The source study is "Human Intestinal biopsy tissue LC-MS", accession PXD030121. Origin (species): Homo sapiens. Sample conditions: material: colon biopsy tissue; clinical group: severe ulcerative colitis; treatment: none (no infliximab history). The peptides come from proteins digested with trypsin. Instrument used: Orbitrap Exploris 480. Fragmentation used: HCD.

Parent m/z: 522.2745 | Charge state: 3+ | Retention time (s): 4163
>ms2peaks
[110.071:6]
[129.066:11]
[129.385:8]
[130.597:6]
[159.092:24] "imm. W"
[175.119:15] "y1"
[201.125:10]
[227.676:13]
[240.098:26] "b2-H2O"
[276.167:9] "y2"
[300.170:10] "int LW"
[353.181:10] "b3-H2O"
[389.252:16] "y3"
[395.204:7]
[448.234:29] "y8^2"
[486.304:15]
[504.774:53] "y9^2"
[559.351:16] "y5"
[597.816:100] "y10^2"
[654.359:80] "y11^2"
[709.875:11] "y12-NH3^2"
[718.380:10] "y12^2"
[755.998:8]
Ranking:
  EQLWLANEGLITR with a sodium ion in place of a proton (+21.982 Da); the site is not settled, probability 90%
Protein match: Ras GTPase-activating-like protein IQGAP1 (IQGAP1, P46940)
Taxon: Homo sapiens
Observed mass: 1563.802 Da